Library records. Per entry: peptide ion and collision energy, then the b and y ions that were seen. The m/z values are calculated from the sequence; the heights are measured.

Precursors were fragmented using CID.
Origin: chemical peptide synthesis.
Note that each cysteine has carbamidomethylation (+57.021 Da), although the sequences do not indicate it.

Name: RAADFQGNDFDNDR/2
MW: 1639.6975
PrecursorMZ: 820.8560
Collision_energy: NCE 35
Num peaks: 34
228.146 1 b(2)
290.146 2 y(2)
299.183 4 b(3)
404.189 51 y(3)
414.210 77 b(4)
448.181 1 y(7) 2+
476.691 1 y(8) 2+
488.218 1 b(9) 2+
519.216 3 y(4)
540.721 1 y(9) 2+
561.278 4 b(5)
614.255 1 y(10) 2+
619.265 1 b(11) 2+
666.284 90 y(5)
676.287 1 b(12) 2+
689.337 10 b(6)
707.287 2 y(12) 2+
733.800 1 b(13) 2+
742.805 1 y(13) 2+
746.358 5 b(7)
781.311 4 y(6)
860.401 6 b(8)
895.354 2 y(7)
952.375 6 y(8)
975.428 100 b(9)
1080.434 2 y(9)
1122.496 6 b(10)
1227.503 94 y(10)
1237.523 68 b(11)
1342.529 3 y(11)
1351.566 3 b(12)
1413.567 2 y(12)
1466.593 34 b(13)
1484.604 7 y(13)

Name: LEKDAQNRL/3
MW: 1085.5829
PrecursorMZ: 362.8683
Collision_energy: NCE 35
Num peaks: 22
132.102 1 y(1)
186.118 1 b(3) 2+
201.627 1 y(3) 2+
243.134 11 b(2)
265.656 1 y(4) 2+
279.150 2 b(5) 2+
288.203 3 y(2)
301.174 1 y(5) 2+
343.179 4 b(6) 2+
371.229 1 b(3)
400.201 1 b(7) 2+
402.246 15 y(3)
422.735 73 y(7) 2+
478.251 25 b(8) 2+
486.256 2 b(4)
487.257 100 y(8) 2+
530.305 2 y(4)
557.293 1 b(5)
601.342 1 y(5)
685.352 1 b(6)
716.369 2 y(6)
844.464 1 y(7)

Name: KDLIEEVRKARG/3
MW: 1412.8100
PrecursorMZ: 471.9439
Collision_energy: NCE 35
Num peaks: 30
152.092 1 y(3) 2+
179.110 1 b(3) 2+
216.140 1 y(4) 2+
232.140 1 y(2)
235.652 1 b(4) 2+
244.129 1 b(2)
294.190 1 y(5) 2+
300.174 1 b(5) 2+
303.178 1 y(3)
343.725 71 y(6) 2+
357.213 1 b(3)
364.695 1 b(6) 2+
408.246 8 y(7) 2+
414.229 1 b(7) 2+
431.272 2 y(4)
472.767 1 y(8) 2+
492.280 1 b(8) 2+
529.309 22 y(9) 2+
556.327 1 b(9) 2+
585.851 38 y(10) 2+
591.846 1 b(10) 2+
599.340 1 b(5)
643.365 100 y(11) 2+
686.442 1 y(6)
728.383 8 b(6)
815.485 1 y(7)
827.451 1 b(7)
944.527 1 y(8)
983.552 1 b(8)
1111.647 1 b(9)

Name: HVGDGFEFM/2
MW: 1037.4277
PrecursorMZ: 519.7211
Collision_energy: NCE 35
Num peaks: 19
150.058 10 y(1)
205.095 1 b(4) 2+
237.135 1 b(2)
294.156 1 b(3)
297.127 60 y(2)
307.140 1 b(6) 2+
371.661 12 b(7) 2+
409.183 2 b(4)
426.169 8 y(3)
445.196 92 b(8) 2+
466.204 2 b(5)
573.238 1 y(4)
613.273 17 b(6)
630.259 1 y(5)
742.315 100 b(7)
745.286 1 y(6)
802.308 1 y(7)
889.384 88 b(8)
901.376 1 y(8)

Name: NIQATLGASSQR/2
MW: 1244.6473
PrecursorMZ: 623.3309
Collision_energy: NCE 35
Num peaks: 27
175.119 1 y(1)
228.134 6 b(2)
303.154 5 y(6) 2+
303.178 5 y(2)
356.193 10 b(3)
359.696 1 y(7) 2+
390.210 26 y(3)
410.220 1 y(8) 2+
427.230 11 b(4)
445.738 1 y(9) 2+
477.242 36 y(4)
509.767 36 y(10) 2+
528.278 10 b(5)
548.279 20 y(5)
566.309 4 y(11) 2+
605.300 100 y(6)
641.362 18 b(6)
698.383 8 b(7)
718.384 21 y(7)
769.420 19 b(8)
819.432 24 y(8)
856.452 18 b(9)
890.469 26 y(9)
943.484 1 b(10)
1018.528 28 y(10)
1071.543 3 b(11)
1131.612 1 y(11)

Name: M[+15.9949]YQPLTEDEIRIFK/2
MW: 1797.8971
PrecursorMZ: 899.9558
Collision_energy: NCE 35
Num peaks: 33
294.181 5 y(2)
311.106 8 b(2)
407.265 3 y(3)
439.165 25 b(3)
460.764 1 y(7) 2+
525.285 1 y(8) 2+
536.217 1 b(4)
563.366 10 y(4)
632.351 1 y(10) 2+
649.301 3 b(5)
676.450 9 y(5)
680.877 22 y(11) 2+
696.827 9 b(11) 2+
744.906 6 y(12) 2+
750.349 4 b(6)
753.369 22 b(12) 2+
805.493 26 y(6)
826.438 8 y(13) 2+
826.903 8 b(13) 2+
879.392 7 b(7)
920.520 12 y(7)
994.419 4 b(8)
1049.563 11 y(8)
1123.461 3 b(9)
1150.610 22 y(9)
1236.545 2 b(10)
1263.694 4 y(10)
1360.747 100 y(11)
1392.646 4 b(11)
1488.806 2 y(12)
1505.730 7 b(12)
1651.869 1 y(13)
1652.799 4 b(13)